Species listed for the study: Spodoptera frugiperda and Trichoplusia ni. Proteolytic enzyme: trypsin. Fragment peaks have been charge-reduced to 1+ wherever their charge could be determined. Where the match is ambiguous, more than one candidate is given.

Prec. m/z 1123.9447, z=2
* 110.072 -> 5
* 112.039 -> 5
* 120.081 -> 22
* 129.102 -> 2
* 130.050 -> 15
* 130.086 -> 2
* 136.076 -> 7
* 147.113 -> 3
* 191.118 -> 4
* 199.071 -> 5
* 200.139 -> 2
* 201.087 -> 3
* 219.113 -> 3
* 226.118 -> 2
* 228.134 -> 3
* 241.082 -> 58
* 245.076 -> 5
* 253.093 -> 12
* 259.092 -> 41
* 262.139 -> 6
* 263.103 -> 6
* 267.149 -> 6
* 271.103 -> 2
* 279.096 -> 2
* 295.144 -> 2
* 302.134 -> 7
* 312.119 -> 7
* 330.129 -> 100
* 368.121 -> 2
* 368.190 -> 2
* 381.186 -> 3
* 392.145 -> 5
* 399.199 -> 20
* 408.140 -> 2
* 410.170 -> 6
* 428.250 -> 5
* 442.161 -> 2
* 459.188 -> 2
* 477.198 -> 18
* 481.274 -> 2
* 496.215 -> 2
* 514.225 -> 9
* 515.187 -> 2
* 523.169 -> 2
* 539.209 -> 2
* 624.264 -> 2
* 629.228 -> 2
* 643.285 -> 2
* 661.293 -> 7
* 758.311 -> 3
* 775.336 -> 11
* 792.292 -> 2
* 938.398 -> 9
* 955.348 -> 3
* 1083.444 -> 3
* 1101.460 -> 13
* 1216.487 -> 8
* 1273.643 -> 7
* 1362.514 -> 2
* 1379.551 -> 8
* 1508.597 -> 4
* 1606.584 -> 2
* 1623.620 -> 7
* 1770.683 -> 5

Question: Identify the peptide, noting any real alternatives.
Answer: (ac)-SEAFFDEYDYYNFDHDK
Estimated confidence: very strong, 99%

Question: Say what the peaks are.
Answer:
mz,ion
110.072,imm. H
120.081,imm. F
129.102,y1-H2O+
130.050,b1+
130.086,y1-NH3+
136.076,imm. Y
147.113,y1+
191.118,int. AF-CO
201.087,int. EA
219.113,int. AF
241.082,b2-H2O+
245.076,int. DE
253.093,int. DH
259.092,b2+
262.139,y2+
263.103,int. FD
267.149,int. FF-CO
279.096,int. YD
295.144,int. FF
302.134,a3+
312.119,b3-H2O+
330.129,b3+
368.121,int. DHD
381.186,y3-H2O+
392.145,int. FDE
399.199,y3+
408.140,int. DEY
410.170,int. FFD
442.161,int. YDY
459.188,b4-H2O+
477.198,b4+
496.215,y4-H2O+
514.225,y4+
515.187,int. FDHD
523.169,int. DEYD
539.209,int. FFDE
624.264,b5+
643.285,y5-H2O+
661.293,y5+
758.311,y6-NH3+
775.336,y6+
938.398,y7+
1083.444,y8-H2O+
1101.460,y8+
1216.487,y9+
1362.514,y10-NH3+
1379.551,y10+
1508.597,y11+
1606.584,y12-NH3+
1623.620,y12+
1770.683,y13+

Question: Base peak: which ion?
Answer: Peak at m/z 330.129, assigned b3+: the first 3 residues (SEA), charge 1+.